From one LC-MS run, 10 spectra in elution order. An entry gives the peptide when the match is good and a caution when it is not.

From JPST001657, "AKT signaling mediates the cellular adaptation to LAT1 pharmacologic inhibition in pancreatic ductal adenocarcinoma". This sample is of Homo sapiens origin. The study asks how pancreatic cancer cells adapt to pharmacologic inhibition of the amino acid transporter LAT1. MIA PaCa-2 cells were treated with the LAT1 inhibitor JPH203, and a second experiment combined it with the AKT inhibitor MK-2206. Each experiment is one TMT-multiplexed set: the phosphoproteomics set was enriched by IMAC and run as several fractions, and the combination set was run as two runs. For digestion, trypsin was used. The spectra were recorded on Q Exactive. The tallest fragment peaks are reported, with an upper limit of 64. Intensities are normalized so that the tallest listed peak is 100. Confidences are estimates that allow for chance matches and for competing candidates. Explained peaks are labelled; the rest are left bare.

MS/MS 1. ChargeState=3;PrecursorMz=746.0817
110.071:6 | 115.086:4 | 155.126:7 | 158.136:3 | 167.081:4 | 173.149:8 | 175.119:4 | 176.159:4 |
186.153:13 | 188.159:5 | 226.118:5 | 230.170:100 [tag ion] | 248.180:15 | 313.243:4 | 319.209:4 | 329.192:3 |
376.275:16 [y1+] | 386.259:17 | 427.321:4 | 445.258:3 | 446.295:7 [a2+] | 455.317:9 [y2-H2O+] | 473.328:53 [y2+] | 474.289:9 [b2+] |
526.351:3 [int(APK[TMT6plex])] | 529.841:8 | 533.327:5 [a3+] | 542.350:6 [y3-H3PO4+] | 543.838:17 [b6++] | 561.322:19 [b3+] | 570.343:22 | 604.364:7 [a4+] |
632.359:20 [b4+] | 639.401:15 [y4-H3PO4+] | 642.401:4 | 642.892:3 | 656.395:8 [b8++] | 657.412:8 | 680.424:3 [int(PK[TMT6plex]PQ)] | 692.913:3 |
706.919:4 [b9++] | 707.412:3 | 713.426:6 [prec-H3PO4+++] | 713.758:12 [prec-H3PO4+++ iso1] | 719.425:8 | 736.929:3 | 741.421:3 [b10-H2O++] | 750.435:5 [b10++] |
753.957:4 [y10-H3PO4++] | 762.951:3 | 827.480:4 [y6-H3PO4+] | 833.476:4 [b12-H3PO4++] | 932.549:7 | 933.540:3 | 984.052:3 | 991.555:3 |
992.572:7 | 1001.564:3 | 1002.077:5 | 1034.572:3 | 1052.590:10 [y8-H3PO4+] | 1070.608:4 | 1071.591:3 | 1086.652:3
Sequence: [TMT6plex]-PFSAPK[TMT6plex]PQTSPS[Phospho]PK[TMT6plex] 80% / [TMT6plex]-PFSAPK[TMT6plex]PQTS[Phospho]PSPK[TMT6plex] 15%

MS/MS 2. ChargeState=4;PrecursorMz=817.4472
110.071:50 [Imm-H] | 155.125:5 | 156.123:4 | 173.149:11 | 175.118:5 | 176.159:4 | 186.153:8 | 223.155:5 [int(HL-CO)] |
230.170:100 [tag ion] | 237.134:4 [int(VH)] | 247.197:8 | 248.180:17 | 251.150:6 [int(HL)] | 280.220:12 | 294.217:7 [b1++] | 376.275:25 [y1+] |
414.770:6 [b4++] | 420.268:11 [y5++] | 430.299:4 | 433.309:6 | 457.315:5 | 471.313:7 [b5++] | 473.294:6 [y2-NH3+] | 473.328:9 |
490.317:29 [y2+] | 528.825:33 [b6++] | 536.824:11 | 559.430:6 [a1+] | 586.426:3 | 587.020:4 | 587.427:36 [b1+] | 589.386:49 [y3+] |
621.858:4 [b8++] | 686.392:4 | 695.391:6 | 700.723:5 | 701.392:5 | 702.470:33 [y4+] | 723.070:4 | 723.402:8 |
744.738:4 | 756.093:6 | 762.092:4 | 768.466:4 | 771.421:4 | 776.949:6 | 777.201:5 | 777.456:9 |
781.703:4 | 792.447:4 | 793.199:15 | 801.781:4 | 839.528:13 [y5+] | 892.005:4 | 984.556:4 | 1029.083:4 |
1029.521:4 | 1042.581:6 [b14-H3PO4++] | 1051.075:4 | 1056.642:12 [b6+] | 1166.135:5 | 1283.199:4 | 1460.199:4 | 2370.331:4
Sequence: [TMT6plex]-K[TMT6plex]PSGLN[Deamidated]GEASK[TMT6plex]S[Phospho]QEM[Oxidation]VHLVNK[TMT6plex] 90%

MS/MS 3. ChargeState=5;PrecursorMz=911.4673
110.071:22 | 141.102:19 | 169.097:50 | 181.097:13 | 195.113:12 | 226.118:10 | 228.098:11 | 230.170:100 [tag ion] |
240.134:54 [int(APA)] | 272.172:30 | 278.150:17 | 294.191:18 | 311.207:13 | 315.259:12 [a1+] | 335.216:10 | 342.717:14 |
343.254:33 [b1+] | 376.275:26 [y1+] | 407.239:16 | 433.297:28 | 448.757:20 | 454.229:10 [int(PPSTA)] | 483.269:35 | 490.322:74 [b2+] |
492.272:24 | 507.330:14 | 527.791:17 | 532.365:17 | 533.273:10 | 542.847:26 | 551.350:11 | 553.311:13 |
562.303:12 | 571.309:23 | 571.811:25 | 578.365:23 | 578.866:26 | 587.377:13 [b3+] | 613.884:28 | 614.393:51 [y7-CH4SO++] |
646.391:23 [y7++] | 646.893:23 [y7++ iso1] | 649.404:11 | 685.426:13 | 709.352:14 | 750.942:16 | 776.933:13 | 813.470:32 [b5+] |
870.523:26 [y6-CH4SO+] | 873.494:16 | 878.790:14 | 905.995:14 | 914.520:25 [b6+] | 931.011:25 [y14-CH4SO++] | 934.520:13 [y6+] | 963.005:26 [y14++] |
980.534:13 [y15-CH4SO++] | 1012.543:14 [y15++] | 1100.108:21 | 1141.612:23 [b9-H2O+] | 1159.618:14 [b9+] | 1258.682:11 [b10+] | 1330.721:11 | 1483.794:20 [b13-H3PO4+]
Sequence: [TMT6plex]-IFPPETSASVAAT[Phospho]PPPSTASAPAAVN[Deamidated]SSASADK[TMT6plex]PLSNM[Oxidation]K[TMT6plex] at M+1 80%

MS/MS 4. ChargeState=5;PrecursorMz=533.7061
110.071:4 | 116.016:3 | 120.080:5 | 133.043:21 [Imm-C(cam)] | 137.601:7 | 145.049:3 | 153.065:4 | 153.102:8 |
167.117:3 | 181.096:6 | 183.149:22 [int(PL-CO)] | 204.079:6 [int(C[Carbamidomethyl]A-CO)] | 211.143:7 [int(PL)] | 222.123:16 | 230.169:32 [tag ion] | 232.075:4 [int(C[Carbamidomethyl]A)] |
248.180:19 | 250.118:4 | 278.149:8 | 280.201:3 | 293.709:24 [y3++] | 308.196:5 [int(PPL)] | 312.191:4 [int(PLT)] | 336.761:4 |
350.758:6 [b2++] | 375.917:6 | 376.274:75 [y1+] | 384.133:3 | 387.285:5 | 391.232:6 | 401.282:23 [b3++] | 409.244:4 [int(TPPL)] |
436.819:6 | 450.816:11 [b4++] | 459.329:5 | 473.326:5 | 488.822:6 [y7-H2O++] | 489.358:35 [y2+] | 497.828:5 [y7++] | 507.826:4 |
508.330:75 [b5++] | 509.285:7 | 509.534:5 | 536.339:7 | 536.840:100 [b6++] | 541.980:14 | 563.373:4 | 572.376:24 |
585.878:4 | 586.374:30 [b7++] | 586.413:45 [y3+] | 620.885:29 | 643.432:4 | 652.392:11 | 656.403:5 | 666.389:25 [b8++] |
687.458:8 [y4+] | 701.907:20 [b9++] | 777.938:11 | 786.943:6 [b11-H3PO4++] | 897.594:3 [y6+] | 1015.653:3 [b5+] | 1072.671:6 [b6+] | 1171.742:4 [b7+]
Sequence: [TMT6plex]-K[TMT6plex]LTVN[Deamidated]GVC[Carbamidomethyl]AS[Phospho]TPPLTPIK[TMT6plex] 90%

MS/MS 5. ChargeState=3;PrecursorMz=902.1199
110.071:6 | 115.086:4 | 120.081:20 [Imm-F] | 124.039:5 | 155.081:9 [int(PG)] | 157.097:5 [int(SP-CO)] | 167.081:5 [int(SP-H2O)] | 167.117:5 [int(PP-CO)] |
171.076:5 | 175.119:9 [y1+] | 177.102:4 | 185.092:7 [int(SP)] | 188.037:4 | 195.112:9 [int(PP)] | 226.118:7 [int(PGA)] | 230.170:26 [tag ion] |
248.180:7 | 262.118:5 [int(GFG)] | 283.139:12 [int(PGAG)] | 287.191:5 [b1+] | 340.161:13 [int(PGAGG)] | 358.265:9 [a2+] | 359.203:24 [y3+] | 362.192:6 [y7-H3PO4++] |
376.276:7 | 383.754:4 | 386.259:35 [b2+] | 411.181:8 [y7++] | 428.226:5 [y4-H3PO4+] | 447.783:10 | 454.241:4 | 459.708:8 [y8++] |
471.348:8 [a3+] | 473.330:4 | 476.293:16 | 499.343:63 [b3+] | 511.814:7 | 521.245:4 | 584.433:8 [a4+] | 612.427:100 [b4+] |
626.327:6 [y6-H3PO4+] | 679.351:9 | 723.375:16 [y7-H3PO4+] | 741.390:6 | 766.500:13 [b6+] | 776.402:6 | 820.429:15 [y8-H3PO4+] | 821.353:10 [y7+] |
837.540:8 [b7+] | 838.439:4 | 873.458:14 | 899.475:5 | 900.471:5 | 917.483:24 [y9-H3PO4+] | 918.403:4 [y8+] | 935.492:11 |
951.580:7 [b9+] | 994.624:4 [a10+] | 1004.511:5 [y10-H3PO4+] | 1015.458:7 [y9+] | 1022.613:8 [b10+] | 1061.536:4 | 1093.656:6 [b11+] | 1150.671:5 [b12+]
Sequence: [TMT6plex]-GVLLPGAGGAAGFGM[Oxidation]TSPPPPTS[Phospho]PSR 98%

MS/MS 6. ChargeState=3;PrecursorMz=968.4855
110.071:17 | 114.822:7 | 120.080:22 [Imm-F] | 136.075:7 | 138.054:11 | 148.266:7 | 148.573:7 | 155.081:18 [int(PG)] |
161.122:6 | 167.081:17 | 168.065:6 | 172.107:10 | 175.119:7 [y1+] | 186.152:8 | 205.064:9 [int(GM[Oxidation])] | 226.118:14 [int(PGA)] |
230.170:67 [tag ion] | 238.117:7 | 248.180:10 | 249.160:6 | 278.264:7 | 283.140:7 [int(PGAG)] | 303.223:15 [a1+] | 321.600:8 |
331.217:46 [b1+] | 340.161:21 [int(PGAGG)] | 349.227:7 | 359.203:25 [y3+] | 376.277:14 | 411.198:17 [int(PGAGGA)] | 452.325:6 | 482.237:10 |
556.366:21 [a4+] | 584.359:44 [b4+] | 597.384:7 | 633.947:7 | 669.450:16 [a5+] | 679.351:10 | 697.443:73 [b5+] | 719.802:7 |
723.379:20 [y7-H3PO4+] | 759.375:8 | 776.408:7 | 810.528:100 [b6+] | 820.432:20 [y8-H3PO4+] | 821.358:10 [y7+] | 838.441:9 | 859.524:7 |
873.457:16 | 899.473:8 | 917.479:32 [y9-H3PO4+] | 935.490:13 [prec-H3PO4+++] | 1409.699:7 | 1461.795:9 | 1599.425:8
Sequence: [TMT6plex]-TPGVLLPGAGGAAGFGM[Oxidation]TSPPPPTS[Phospho]PSR at M+1 75% / [TMT6plex]-TPGVLLPGAGGAAGFGM[Oxidation]TSPPPPT[Phospho]SPSR at M+1 10% / [TMT6plex]-TPGVLLPGAGGAAGFGM[Oxidation]TS[Phospho]PPPPTSPSR at M+1 5%

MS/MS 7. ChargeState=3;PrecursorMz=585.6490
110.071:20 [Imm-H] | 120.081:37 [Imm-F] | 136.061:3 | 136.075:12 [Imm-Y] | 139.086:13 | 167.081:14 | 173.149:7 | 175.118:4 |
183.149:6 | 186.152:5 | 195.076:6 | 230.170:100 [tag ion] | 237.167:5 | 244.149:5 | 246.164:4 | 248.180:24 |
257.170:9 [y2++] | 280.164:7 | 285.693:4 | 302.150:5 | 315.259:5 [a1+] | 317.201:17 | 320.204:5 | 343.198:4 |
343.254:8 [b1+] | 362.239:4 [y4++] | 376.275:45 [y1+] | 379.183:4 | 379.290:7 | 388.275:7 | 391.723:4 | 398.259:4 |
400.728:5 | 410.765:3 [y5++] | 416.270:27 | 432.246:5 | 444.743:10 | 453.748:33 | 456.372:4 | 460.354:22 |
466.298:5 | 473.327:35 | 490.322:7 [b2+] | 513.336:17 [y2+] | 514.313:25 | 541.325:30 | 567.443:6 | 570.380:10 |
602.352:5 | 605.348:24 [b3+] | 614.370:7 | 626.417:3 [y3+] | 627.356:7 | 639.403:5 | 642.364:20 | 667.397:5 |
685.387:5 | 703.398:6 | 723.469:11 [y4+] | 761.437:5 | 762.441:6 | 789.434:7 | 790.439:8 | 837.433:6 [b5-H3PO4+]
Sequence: [TMT6plex]-LFDYS[Phospho]PPLHK[TMT6plex] 95% / [TMT6plex]-LFDY[Phospho]SPPLHK[TMT6plex] 5%

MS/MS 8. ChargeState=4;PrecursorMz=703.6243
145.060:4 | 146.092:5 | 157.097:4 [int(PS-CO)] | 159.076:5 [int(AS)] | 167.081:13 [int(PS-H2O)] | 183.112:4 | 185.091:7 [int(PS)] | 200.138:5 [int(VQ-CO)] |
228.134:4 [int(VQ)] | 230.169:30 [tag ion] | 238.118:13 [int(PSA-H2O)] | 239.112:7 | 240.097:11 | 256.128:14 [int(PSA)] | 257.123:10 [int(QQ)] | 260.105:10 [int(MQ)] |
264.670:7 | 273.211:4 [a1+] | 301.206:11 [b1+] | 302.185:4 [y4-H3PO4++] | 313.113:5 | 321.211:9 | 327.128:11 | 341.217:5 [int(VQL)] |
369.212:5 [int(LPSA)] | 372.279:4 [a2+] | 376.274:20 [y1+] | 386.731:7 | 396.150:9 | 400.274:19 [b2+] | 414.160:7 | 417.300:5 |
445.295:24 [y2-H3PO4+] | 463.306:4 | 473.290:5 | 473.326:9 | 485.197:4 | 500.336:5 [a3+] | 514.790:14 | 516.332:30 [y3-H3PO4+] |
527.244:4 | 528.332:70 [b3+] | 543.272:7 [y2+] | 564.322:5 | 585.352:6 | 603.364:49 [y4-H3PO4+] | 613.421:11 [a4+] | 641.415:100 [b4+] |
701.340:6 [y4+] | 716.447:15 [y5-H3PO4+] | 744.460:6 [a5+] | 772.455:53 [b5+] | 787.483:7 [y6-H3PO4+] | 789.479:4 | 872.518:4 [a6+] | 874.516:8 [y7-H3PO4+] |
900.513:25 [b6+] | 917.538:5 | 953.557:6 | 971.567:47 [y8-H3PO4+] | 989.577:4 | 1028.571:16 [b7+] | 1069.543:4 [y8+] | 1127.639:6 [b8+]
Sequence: [TMT6plex]-AVQLMQQVASN[Deamidated]GATLPSALSAS[Phospho]K[TMT6plex] 75% / [TMT6plex]-AVQLMQQVASNGATLPSALSAS[Phospho]K[TMT6plex] at M+1 15%

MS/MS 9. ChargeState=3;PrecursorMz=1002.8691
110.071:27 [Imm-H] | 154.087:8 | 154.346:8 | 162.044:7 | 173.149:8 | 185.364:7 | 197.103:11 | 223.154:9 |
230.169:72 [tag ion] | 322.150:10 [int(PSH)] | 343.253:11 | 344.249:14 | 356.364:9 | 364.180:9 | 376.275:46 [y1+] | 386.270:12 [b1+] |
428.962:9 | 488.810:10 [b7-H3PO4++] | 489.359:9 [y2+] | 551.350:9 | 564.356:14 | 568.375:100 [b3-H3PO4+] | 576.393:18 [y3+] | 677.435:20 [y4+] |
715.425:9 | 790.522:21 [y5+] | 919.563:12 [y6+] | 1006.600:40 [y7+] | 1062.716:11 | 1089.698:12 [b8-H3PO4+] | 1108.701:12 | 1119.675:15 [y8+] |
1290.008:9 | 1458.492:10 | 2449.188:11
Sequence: [TMT6plex]-RLS[Phospho]PPTLLPNS[Phospho]PSHLSELTSLK[TMT6plex] at M+1 60% / [TMT6plex]-RLS[Phospho]PPTLLPNSPS[Phospho]HLSELTSLK[TMT6plex] at M+1 35%

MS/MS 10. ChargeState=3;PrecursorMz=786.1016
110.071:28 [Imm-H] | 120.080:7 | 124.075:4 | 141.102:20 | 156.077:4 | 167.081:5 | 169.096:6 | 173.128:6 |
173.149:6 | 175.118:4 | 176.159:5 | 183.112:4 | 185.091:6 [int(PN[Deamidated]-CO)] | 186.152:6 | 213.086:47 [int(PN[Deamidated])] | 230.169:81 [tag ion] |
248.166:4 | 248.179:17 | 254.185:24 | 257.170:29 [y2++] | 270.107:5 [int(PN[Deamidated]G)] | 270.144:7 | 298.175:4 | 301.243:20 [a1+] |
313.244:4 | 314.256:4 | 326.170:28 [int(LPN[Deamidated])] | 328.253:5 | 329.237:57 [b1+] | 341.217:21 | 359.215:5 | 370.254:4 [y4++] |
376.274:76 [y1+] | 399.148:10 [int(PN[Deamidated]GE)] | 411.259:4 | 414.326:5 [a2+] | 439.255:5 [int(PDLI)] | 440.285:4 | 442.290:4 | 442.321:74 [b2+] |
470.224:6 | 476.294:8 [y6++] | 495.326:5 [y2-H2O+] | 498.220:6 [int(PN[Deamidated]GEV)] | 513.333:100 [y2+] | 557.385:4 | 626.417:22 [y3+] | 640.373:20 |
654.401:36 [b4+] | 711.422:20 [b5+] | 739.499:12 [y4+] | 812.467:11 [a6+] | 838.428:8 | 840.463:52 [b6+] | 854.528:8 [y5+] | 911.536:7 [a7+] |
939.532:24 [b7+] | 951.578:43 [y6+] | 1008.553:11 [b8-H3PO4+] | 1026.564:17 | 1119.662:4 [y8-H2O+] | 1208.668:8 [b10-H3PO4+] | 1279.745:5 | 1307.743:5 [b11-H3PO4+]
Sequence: [TMT6plex]-VLPN[Deamidated]GEVS[Phospho]LSVPDLIHK[TMT6plex] 90%